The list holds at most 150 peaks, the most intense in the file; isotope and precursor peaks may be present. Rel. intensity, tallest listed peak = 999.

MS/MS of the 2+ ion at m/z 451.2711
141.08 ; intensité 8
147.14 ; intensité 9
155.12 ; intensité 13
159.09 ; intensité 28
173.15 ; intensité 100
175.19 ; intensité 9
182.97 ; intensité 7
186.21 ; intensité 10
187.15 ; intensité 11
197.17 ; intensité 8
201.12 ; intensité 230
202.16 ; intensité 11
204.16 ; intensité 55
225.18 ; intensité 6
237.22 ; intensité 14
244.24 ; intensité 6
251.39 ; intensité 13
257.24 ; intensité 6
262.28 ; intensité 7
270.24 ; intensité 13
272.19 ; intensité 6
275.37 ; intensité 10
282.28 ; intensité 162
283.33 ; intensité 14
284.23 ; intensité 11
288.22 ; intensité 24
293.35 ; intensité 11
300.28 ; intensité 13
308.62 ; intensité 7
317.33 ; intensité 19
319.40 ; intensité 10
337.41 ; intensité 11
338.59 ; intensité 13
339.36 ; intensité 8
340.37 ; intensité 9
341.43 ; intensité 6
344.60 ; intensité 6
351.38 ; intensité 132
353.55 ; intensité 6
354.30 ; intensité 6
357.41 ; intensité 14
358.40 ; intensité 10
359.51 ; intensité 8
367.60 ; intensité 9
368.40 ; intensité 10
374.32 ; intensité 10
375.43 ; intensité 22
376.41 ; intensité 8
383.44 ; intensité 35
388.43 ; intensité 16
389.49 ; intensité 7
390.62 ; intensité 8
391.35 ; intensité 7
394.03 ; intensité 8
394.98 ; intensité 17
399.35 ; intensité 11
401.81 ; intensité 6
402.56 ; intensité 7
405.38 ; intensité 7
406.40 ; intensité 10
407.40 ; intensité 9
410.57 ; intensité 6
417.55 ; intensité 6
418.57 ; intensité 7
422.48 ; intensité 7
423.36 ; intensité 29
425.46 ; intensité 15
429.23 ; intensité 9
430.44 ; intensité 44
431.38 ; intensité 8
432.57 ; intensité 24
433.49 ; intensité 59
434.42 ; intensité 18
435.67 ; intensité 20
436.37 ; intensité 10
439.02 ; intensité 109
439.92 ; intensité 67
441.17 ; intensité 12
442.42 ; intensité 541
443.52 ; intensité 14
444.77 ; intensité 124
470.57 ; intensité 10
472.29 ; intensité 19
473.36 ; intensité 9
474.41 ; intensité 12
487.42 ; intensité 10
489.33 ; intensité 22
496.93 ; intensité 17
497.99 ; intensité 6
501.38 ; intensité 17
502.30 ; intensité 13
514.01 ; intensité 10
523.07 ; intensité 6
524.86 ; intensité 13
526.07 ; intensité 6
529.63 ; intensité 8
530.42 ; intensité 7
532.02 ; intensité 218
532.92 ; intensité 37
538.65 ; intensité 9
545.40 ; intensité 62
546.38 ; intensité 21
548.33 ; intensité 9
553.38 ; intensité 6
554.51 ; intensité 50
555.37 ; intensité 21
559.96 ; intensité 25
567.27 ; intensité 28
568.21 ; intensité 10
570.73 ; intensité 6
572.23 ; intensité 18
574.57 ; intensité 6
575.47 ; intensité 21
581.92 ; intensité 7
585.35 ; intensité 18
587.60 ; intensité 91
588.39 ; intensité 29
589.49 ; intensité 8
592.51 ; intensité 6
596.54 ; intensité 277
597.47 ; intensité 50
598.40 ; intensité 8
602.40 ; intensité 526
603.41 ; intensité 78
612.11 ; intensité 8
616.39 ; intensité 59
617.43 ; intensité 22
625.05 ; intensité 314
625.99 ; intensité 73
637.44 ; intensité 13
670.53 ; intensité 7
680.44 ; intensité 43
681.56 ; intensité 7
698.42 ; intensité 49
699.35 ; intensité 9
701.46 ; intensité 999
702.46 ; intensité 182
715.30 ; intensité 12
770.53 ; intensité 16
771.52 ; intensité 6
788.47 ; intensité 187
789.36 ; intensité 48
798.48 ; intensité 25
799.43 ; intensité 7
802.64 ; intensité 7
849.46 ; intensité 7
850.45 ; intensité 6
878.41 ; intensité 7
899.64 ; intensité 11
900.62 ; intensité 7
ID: LSVGDLIGK [confident]
Mods: none; Formula: C40H72N10O13; Theoretical neutral mass: 900.5280 Da; Mass error: -0.4 ppm; Cleavages seen: 6 of 8; Neutral mass: 900.528 Da
Peaks accounted for: 173.15 (a2); 201.12 (b2); 204.16 (y2); 282.28 (b3-H2O); 351.38 (y7(2+)); 430.44 (y4); 431.38 (y4 M+1); 442.42 (precursor-H2O(2+)); 545.40 (y5); 546.38 (y5 M+1); 567.27 (b6-H2O); 568.21 (b6-H2O M+1); 602.40 (y6); 603.41 (y6 M+1); 680.44 (b7-H2O); 681.56 (b7-H2O M+1); 698.42 (b7); 699.35 (b7 M+1); 701.46 (y7); 702.46 (y7 M+1); 788.47 (y8); 789.36 (y8 M+1)

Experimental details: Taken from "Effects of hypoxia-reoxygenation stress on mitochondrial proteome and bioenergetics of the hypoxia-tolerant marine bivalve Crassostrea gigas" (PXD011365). Sample: Magallana gigas. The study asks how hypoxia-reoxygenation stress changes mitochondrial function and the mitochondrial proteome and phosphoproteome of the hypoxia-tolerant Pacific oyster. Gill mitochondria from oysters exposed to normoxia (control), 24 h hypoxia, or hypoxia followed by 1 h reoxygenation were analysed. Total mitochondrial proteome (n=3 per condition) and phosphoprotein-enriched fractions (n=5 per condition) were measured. Conditions of this sample: material: gill mitochondria; extract: phosphoprotein-enriched mitochondrial proteins. enzyme=trypsin. MS2 resolution: low (0.5 m/z tolerance).